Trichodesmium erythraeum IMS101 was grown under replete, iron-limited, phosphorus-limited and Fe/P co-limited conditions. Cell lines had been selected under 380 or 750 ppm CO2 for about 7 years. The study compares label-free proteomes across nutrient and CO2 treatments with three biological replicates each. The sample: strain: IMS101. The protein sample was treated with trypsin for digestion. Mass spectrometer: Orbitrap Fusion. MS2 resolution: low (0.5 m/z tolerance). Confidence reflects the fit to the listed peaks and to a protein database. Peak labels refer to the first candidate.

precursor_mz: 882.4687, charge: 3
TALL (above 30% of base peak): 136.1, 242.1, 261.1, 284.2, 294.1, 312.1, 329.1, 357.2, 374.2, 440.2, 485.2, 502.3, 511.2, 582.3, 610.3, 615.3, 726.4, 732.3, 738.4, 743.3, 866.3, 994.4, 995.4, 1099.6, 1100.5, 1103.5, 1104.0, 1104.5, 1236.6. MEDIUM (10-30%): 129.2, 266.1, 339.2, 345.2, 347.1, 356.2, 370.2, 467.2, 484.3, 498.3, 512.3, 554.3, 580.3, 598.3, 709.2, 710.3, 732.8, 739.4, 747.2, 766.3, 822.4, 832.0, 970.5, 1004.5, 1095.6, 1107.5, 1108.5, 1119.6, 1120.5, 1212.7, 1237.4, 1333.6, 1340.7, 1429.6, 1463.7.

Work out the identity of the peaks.
261.1 [y2 +NK]; 374.2 [y3 +I]; 502.3 [y4 +Q]; 615.3 [y5 +L]; 743.3 [y6 +Q]; 970.5 [y8 +NI]; 1099.6 [y9 +E]; 1212.7 [y10 +I]; 1340.7 [y11 +Q]; 1104.0 [y19^2+]; 312.1 [b3 +[Gln->pyro-Glu]-QSI]; 440.2 [b4 +Q]; 822.4 [b8]; 129.2 [y1-18]; 356.2 [y3-18]; 357.2 [y3-17]; 484.3 [y4-18]; 294.1 [b3-18]; 580.3 [b11-18^2+]; 284.2 [a3]; 1100.5 [y9 isotope]

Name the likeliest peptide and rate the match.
{"[Gln->pyro-Glu]-QSIQPPSTQVQQQIENIQLQINK": "99%"}

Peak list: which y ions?
y2, y3, y4, y5, y6, y8, y9, y10, y11 and y19.

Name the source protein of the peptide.
YlqD protein (Tery_1830, Q114I8), residues 60 to 82.